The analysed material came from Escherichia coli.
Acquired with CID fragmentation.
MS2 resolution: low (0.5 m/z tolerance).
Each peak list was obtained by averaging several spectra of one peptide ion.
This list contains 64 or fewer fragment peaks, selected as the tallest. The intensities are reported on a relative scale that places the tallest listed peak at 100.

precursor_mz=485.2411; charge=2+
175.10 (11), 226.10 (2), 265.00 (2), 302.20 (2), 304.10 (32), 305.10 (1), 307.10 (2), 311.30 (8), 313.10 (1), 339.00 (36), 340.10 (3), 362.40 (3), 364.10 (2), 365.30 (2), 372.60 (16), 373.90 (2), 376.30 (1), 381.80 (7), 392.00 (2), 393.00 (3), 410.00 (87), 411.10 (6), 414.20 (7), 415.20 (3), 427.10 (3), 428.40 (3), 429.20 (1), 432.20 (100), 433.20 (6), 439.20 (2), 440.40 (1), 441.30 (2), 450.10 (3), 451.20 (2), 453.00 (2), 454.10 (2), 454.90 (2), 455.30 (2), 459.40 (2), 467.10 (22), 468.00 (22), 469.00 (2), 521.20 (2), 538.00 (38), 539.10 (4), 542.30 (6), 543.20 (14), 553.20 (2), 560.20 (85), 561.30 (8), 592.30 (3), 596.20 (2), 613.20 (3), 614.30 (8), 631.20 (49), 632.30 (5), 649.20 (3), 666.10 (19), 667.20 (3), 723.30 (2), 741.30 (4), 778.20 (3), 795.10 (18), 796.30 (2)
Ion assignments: y1 +R = 175.10, y2 +E = 304.10, y3 +Q = 432.20, y4 +Q = 560.20, y5 +A = 631.20, y6^2 +L = 372.60, b2 +Q[Gln->pyro-Glu]N = 226.10, b3 +L = 339.00, b4 +A = 410.00, b5 +Q = 538.00, b6 +Q = 666.10, b7 +E = 795.10, y4-NH3 = 543.20, y5-H2O = 613.20, y5-NH3 = 614.30, b4-NH3 = 393.00, b5-NH3 = 521.20, b6-NH3 = 649.20, b7-NH3 = 778.20, b4 isotope = 411.10, y3 isotope = 433.20, b5 isotope = 539.10, y4 isotope = 561.30, y5 isotope = 632.30, b6 isotope = 667.20
Match: Q[Gln->pyro-Glu]NLAQQER - 99%
Theoretical neutral mass: 968.4676 Da
Explained intensity: 80%
Bonds covered: 6 of 7
Stretches of unproven order: Q1-N2